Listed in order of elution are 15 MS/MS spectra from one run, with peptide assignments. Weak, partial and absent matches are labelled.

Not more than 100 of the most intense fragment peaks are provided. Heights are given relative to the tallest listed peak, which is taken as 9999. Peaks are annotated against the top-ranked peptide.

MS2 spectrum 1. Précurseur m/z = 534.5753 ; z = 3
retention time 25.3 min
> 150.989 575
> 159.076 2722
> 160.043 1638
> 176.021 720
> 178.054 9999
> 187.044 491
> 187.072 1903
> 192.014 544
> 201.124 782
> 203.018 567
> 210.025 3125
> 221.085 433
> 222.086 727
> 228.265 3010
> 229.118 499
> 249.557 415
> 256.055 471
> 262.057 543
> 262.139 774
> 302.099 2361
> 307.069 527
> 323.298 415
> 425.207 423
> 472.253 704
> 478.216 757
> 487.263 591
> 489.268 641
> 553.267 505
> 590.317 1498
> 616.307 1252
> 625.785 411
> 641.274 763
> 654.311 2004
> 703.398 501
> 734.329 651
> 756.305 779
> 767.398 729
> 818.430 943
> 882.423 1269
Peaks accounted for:
- y(2), 262.14
- y(4), 478.22
- y(5), 641.27
- y(6), 756.31
- b(4), 472.25
- b(6), 616.31
Peptide matches: {"RDLSSGTQDYDTDK selected as M+1": "90%"}
Modifications: none
Chemical formula: C64H101N19O29
Calculated monoisotopic mass: 1599.7013 Da
Share of listed intensity explained: 11%
Precursor neutral mass: 1600.704 Da (M+1 peak)

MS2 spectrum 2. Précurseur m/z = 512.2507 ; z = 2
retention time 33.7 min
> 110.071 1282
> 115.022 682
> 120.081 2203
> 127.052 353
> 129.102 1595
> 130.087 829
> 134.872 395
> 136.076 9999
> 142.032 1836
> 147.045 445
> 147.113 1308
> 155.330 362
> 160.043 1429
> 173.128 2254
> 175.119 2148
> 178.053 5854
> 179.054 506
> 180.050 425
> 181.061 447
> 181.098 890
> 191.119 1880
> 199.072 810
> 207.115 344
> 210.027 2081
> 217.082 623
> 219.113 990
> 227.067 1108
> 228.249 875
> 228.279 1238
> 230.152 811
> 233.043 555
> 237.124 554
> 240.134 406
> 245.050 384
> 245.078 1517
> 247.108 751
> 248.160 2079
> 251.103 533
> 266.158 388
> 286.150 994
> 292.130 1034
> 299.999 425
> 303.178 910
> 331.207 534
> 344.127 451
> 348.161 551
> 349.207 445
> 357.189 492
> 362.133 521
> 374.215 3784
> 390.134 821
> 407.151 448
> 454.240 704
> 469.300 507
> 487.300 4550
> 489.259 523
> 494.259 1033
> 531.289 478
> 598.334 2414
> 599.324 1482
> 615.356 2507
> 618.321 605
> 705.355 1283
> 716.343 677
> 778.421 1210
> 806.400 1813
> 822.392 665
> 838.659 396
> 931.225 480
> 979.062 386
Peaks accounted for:
- y(1), 175.12
- y(2), 303.18
- y(3), 374.22
- y(4), 487.30
- y(5), 615.36
- y(6), 778.42
- b(2), 245.08
- y(2)-NH3, 286.15
- y(3)-NH3, 357.19
- y(5)-NH3, 598.33
- b(2)-H2O, 227.07
- b(3)-H2O, 390.13
- a(2), 217.08
- immonium Y, 136.08
Peptide matches: {"EDYQLAQR selected as M+1": "99%"}
Modifications: none
Chemical formula: C43H67N13O16
Calculated monoisotopic mass: 1021.4829 Da
Share of listed intensity explained: 38%
Precursor neutral mass: 1022.487 Da (M+1 peak)

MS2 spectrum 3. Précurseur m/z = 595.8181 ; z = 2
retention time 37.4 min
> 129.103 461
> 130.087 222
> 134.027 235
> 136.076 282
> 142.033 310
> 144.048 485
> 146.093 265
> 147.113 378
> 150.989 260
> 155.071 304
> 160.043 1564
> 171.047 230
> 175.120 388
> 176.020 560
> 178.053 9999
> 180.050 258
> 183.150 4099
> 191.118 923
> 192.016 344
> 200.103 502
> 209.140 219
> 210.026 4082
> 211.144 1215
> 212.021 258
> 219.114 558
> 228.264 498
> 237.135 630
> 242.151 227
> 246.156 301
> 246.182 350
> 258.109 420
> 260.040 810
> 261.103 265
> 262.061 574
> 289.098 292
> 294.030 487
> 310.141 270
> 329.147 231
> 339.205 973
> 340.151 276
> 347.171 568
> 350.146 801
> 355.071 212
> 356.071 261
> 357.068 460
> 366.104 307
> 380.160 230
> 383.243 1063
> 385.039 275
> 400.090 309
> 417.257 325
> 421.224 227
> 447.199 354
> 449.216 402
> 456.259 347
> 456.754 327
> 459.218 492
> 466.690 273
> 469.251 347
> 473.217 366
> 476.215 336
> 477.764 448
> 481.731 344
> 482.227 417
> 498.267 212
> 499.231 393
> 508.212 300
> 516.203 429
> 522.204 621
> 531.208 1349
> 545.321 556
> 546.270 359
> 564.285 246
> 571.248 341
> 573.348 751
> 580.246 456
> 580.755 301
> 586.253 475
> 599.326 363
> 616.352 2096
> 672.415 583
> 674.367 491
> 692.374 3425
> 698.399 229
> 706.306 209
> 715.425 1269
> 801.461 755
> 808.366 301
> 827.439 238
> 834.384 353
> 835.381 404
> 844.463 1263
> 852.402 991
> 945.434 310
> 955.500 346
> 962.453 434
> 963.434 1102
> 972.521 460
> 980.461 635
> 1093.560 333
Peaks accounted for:
- y(1), 175.12
- y(2), 246.16
- y(3), 417.26
- y(4), 545.32
- y(5), 616.35
- y(6), 715.43
- y(7), 844.46
- y(8), 972.52
- b(2), 219.11
- b(3), 347.17
- b(4), 476.22
- y(5)-NH3, 599.33
- y(6)-NH3, 698.40
- y(7)-NH3, 827.44
- y(8)-NH3, 955.50
- y(8)-H2O++, 477.76
- a(2), 191.12
Peptide matches: {"FAQEVAQK(carb)AR": "90%"}
Modifications: carbamylation on K8
Chemical formula: C51H83N17O16
Calculated monoisotopic mass: 1189.6204 Da
Share of listed intensity explained: 16%
Precursor neutral mass: 1189.622 Da

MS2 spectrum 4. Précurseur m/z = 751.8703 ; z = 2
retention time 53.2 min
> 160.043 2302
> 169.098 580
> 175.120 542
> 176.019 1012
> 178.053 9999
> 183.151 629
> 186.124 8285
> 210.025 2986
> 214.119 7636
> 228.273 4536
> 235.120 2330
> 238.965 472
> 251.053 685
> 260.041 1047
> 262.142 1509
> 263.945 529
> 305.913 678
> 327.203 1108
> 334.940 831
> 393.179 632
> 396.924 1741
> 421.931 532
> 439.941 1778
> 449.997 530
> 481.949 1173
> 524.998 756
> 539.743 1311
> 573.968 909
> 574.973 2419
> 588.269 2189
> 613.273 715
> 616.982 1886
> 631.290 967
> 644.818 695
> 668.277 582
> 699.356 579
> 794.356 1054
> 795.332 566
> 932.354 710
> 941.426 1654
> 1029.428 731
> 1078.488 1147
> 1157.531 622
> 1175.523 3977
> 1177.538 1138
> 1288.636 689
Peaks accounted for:
- y(2), 262.14
- y(3), 393.18
- y(5), 631.29
- y(6), 794.36
- y(7), 941.43
- y(8), 1078.49
- y(8)++, 539.74
- y(9), 1175.52
- y(9)++, 588.27
- y(10), 1288.64
- y(10)++, 644.82
- b(2), 214.12
- b(3), 327.20
- y(5)-H2O, 613.27
- y(9)-H2O, 1157.53
- a(2), 186.12
- internal PH, 235.12
Peptide matches: {"NVLPHFYHTMDK selected as M+1": "99%"}
Modifications: none
Chemical formula: C69H100N18O18S
Calculated monoisotopic mass: 1500.7184 Da
Share of listed intensity explained: 46%
Precursor neutral mass: 1501.726 Da (M+1 peak)

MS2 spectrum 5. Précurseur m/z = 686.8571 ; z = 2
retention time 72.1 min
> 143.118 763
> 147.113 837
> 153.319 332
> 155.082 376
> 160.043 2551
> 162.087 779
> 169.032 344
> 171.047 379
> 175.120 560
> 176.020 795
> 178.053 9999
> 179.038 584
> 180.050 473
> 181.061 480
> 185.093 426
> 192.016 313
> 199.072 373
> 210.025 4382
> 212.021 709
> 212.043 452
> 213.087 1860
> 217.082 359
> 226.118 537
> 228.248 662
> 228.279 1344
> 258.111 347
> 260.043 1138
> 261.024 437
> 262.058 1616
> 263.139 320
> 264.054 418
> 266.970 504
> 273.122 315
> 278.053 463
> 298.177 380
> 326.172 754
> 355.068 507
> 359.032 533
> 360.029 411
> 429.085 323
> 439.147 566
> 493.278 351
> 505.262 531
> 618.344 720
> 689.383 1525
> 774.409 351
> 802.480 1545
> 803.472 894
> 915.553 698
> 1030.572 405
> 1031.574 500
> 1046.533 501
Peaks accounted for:
- y(1), 147.11
- y(4), 505.26
- y(5), 618.34
- y(6), 689.38
- y(8), 915.55
- y(9), 1030.57
- b(4)-H2O, 439.15
- a(2), 217.08
- y(9) M+1, 1031.57
Peptide matches: {"EDPDIIALQETK selected as M+1": "98%"}
Modifications: none
Chemical formula: C59H98N14O23
Calculated monoisotopic mass: 1370.6929 Da
Share of listed intensity explained: 13%
Precursor neutral mass: 1371.700 Da (M+1 peak)

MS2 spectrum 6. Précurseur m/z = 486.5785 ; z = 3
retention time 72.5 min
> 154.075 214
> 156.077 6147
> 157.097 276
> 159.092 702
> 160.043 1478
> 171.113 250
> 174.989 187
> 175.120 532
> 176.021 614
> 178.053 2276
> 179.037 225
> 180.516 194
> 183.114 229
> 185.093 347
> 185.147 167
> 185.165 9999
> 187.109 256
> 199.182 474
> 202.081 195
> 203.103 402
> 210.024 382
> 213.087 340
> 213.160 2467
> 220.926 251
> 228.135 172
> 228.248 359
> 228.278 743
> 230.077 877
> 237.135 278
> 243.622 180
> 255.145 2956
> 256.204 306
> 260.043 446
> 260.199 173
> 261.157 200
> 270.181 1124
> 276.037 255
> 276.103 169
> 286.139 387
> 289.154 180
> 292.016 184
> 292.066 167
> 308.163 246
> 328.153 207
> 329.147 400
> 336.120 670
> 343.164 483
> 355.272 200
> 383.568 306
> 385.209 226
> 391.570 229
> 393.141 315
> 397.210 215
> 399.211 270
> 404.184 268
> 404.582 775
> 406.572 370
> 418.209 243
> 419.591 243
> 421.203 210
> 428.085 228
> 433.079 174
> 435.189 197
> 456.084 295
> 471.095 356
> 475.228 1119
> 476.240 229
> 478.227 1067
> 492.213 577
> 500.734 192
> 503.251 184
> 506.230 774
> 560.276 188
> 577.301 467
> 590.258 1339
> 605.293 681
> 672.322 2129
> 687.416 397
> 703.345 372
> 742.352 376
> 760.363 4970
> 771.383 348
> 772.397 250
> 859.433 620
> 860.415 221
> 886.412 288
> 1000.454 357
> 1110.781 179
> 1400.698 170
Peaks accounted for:
- y(1), 175.12
- y(3), 399.21
- y(4)++, 243.62
- y(5), 672.32
- y(6), 771.38
- y(7), 886.41
- y(8), 1000.45
- y(8)++, 500.73
- y(5)-NH3++, 328.15
- y(8)-NH3++, 492.21
- y(10)-NH3++, 605.29
- b(2)-H2O, 213.09
- a(2), 203.10
- immonium W, 159.09
Peptide matches: {"ETLINDVWSSHR selected as M+1": "75%"}
Precursor neutral mass: 1456.714 Da (M+1 peak)

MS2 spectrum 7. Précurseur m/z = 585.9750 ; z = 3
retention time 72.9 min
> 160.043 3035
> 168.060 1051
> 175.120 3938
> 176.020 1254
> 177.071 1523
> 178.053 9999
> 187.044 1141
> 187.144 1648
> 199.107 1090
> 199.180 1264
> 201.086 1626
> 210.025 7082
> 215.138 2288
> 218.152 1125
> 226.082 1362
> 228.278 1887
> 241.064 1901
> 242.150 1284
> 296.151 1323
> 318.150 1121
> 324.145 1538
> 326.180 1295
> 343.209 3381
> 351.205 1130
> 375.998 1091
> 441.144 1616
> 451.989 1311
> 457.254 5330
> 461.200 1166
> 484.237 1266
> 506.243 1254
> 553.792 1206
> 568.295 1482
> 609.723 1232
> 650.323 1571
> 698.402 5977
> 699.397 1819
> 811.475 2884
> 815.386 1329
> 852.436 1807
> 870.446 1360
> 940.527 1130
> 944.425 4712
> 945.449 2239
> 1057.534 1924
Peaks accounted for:
- y(1), 175.12
- y(3), 343.21
- y(4), 457.25
- y(6), 698.40
- y(7), 811.48
- y(8), 940.53
- b(4), 484.24
- b(7), 815.39
- b(8), 944.43
- b(9), 1057.53
- y(3)-NH3, 326.18
- b(6)-H2O, 650.32
Peptide matches: {"KEPEPSFEILQNPAR selected as M+1": "99%"}
Modifications: none
Chemical formula: C78H123N21O25
Calculated monoisotopic mass: 1753.8999 Da
Share of listed intensity explained: 35%
Precursor neutral mass: 1754.903 Da (M+1 peak)

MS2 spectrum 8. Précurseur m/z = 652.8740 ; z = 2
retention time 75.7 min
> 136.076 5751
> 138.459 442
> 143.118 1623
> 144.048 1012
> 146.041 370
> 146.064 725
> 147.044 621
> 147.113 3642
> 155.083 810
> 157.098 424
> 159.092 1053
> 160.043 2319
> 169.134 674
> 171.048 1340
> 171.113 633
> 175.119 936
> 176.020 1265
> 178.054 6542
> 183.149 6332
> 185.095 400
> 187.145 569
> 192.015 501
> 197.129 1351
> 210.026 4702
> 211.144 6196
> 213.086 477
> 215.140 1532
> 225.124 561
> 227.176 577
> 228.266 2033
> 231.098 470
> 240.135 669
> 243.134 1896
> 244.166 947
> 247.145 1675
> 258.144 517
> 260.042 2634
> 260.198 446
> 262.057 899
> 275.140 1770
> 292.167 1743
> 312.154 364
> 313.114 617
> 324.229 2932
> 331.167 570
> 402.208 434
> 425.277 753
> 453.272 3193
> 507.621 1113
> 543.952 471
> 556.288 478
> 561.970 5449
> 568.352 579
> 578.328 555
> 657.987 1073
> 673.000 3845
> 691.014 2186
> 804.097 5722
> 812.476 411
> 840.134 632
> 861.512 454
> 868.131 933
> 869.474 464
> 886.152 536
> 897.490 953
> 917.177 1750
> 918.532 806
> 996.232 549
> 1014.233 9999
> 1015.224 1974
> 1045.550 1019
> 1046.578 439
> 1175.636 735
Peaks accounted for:
- y(1), 147.11
- y(2), 260.20
- y(5), 578.33
- y(8), 861.51
- y(9), 918.53
- y(11), 1175.64
- b(2), 258.14
- b(9), 897.49
- b(2)-H2O, 240.14
Peptide matches: {"KEQGGLLGNFIK selected as M+1": "85%"}
Modifications: none
Chemical formula: C59H98N16O17
Calculated monoisotopic mass: 1302.7296 Da
Share of listed intensity explained: 7%
Precursor neutral mass: 1303.733 Da (M+1 peak)

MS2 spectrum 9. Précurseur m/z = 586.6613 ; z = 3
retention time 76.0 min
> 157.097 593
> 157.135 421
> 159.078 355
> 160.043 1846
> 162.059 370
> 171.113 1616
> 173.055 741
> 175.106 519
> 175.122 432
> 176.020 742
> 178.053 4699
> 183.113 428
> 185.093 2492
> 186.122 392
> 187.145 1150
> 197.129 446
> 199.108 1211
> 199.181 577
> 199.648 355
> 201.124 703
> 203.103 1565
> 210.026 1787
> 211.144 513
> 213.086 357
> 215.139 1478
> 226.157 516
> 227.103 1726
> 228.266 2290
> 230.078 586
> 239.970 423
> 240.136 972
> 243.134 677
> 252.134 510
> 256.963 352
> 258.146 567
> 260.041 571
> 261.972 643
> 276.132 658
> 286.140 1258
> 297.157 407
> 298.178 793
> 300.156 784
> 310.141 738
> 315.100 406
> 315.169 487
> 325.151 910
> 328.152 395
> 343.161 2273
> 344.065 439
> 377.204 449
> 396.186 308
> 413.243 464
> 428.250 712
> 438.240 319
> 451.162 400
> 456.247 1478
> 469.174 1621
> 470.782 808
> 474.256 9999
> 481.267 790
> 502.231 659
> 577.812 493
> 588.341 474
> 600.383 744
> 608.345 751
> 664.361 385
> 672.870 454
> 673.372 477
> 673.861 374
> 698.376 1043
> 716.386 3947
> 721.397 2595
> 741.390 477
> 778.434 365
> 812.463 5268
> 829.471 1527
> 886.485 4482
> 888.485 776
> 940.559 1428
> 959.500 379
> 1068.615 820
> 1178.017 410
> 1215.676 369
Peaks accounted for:
- y(1), 175.12
- y(5), 600.38
- y(7), 812.46
- y(8), 940.56
- y(8)++, 470.78
- y(9), 1068.62
- y(10), 1215.68
- y(10)++, 608.35
- y(11)++, 672.87
- y(12)++, 721.40
- y(12)+++, 481.27
- b(2), 203.10
- b(4), 413.24
- y(6)-NH3, 698.38
- y(11)-NH3++, 664.36
- b(2)-H2O, 185.09
- b(3)-H2O, 298.18
- a(2), 175.11
- internal DNL, 343.16
- internal PEFQ, 502.23
- y(11)++ M+1, 673.37
Peptide matches: {"TTLPEFQKPDNLVVR selected as M+1": "99%"}
Modifications: none
Chemical formula: C79H129N21O24
Calculated monoisotopic mass: 1755.9519 Da
Share of listed intensity explained: 28%
Precursor neutral mass: 1756.962 Da (M+1 peak)

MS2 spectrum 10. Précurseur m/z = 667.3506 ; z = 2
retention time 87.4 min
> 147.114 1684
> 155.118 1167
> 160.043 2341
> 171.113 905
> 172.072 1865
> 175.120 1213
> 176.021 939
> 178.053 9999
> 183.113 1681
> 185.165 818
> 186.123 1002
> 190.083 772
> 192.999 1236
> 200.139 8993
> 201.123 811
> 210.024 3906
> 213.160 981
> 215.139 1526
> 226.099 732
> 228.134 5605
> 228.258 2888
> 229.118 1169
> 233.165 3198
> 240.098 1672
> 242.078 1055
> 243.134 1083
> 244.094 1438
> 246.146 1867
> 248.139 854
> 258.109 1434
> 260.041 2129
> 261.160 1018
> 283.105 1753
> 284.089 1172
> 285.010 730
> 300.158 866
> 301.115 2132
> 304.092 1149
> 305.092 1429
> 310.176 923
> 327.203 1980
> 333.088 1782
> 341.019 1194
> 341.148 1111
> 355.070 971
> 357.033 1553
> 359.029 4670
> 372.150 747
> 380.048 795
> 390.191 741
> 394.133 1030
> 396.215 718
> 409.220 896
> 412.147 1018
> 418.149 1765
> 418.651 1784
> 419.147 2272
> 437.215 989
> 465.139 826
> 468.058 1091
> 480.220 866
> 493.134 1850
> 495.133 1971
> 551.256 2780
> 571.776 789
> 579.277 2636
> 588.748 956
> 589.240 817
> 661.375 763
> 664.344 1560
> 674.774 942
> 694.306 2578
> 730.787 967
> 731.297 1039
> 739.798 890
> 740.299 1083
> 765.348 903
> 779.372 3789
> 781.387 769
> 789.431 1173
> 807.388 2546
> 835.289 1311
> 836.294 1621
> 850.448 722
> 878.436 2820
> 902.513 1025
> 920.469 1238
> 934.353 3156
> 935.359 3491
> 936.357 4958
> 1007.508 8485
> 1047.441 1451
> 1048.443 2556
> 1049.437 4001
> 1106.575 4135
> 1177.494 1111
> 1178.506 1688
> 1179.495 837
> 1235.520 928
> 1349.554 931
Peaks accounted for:
- y(1), 175.12
- y(5), 579.28
- y(6), 694.31
- y(7), 807.39
- y(8), 920.47
- y(9), 1007.51
- y(10), 1106.58
- b(2), 228.13
- b(3), 327.20
- b(3)-NH3, 310.18
- a(2), 200.14
Peptide matches: {"NLVSLLDETSSR": "99%"}
Modifications: none
Chemical formula: C55H96N16O22
Calculated monoisotopic mass: 1332.6885 Da
Share of listed intensity explained: 22%
Precursor neutral mass: 1332.687 Da
Cleavage: one end was not made by the enzyme

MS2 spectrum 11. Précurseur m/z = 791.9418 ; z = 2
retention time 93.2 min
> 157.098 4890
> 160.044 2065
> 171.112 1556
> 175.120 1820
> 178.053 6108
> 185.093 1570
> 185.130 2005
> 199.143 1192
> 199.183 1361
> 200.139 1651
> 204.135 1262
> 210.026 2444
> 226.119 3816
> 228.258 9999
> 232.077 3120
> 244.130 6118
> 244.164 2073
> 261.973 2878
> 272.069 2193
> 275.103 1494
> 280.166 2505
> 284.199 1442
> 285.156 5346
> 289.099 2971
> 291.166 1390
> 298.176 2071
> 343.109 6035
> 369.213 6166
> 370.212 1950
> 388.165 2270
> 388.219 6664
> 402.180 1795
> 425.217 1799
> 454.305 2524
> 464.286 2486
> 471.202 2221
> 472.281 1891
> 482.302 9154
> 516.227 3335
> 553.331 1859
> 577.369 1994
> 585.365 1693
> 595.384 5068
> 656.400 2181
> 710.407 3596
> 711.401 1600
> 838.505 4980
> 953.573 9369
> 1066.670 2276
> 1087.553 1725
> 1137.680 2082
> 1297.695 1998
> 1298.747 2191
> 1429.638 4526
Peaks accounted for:
- y(2), 244.16
- y(4), 472.28
- y(5), 585.37
- y(6), 656.40
- y(9), 953.57
- y(10), 1066.67
- y(11), 1137.68
- y(12), 1297.70
- b(2), 157.10
- b(3), 285.16
- b(5), 516.23
- y(8)-H2O, 838.51
- internal PTV-H2O, 280.17
- internal VAL, 284.20
- internal PTV, 298.18
- internal PTVA, 369.21
- internal VQC(cam), 388.17
- internal PTVAL, 482.30
- internal PTVALI, 595.38
Peptide matches: {"GVQC(cam)ALPTVALIDKP selected as M+1": "99%"}
Modifications: carbamidomethylation on C4
Chemical formula: C70H120N18O21S
Calculated monoisotopic mass: 1580.8596 Da
Share of listed intensity explained: 41%
Precursor neutral mass: 1581.869 Da (M+1 peak)

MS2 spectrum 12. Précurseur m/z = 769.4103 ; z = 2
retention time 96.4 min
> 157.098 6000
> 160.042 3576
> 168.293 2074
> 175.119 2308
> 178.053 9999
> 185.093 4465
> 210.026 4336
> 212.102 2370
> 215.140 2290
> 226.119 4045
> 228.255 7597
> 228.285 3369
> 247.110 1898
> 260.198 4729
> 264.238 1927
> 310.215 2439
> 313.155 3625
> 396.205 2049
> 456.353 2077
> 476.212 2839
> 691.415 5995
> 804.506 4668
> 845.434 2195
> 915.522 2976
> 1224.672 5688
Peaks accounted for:
- y(2), 260.20
- y(6), 691.42
- y(7), 804.51
- y(10), 1224.67
- b(2), 185.09
- b(3), 313.16
- b(4), 476.21
- y(8)-NH3, 915.52
- a(2), 157.10
- internal PQ, 226.12
Peptide matches: {"SPQYEQLGFNLLK selected as M+1": "99%"}
Modifications: none
Chemical formula: C71H109N17O21
Calculated monoisotopic mass: 1535.7984 Da
Share of listed intensity explained: 47%
Precursor neutral mass: 1536.806 Da (M+1 peak)

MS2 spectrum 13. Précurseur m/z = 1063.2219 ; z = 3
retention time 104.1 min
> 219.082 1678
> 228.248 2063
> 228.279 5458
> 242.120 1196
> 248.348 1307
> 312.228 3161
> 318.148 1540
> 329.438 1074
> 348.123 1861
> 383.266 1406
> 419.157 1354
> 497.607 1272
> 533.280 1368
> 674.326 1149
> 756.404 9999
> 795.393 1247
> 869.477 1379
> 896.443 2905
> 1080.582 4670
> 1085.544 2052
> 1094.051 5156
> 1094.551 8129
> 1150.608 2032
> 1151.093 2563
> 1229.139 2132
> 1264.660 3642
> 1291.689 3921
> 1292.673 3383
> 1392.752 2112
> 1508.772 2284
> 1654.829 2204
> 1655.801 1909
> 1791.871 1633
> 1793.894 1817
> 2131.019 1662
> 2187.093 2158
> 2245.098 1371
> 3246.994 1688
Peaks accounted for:
- y(7), 756.40
- y(8), 869.48
- y(10), 1080.58
- y(12), 1291.69
- y(15), 1654.83
- y(16), 1791.87
- y(16)++, 896.44
- y(20), 2187.09
- y(20)++, 1094.05
- y(21)++, 1150.61
- b(3), 312.23
- b(4), 383.27
- b(17), 1793.89
- y(20)-NH3++, 1085.54
- b(13)-NH3, 1264.66
- internal AM(ox), 219.08
- internal VAM(ox), 318.15
- internal AM(ox)E, 348.12
- internal AM(ox)EA, 419.16
- internal PANLH, 533.28
- y(20)++ M+1, 1094.55
Peptide matches: {"VLVAM(ox)EAGVIPANLHFDTPNPNIPALNEGR selected as M+2": "70%", "VLVAM(ox)EAGVIPAN(deam)LHFDTPNPNIPALNEGR selected as M+1": "20%"}
Precursor neutral mass: 3186.644 Da (M+2 peak)

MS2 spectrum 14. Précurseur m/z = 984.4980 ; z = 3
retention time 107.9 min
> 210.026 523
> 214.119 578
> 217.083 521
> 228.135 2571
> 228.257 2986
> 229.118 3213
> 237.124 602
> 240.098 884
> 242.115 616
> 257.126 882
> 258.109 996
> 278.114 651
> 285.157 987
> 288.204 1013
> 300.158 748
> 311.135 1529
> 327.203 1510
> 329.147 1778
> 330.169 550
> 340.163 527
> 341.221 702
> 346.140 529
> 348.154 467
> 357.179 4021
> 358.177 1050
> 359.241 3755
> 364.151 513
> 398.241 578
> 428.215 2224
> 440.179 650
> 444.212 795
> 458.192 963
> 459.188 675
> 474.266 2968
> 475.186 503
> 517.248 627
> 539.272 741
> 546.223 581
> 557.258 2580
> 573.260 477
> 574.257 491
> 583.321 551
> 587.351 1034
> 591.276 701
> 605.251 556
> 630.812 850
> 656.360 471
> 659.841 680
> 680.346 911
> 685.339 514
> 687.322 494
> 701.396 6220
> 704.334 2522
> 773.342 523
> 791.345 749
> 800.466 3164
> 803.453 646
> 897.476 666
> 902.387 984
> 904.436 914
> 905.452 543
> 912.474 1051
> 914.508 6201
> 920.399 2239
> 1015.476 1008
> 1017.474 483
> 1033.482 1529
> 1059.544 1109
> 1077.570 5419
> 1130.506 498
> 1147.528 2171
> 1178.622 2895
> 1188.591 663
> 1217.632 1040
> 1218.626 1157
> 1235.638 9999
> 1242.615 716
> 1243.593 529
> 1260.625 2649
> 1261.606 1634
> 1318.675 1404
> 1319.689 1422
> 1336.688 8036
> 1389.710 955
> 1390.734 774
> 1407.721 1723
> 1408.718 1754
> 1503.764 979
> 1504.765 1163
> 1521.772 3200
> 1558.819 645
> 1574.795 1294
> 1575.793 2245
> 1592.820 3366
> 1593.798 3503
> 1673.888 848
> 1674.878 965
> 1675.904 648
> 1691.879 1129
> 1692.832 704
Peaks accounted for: nothing assigned
Peptide matches: no reliable match
Precursor neutral mass: 2950.472 Da

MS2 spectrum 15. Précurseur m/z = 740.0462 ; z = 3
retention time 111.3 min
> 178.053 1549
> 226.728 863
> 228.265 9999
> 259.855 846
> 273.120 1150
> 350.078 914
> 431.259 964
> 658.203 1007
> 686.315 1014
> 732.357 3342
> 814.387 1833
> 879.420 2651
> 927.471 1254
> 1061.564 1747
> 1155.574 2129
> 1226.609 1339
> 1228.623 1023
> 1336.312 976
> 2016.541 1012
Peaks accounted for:
- y(4), 431.26
- y(7), 732.36
- y(8), 879.42
- b(2), 273.12
- b(7), 814.39
- b(8), 927.47
- b(10), 1155.57
- b(11), 1226.61
Peptide matches: {"(cam)-NTSFHGILLDALFGEDNAVK": "35%"}
Precursor neutral mass: 2217.117 Da

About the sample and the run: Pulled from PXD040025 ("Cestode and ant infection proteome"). Source species: Temnothorax nylanderi. For digestion, trypsin was used. The fragmentation method was HCD, and the measurements were made on Q Exactive HF.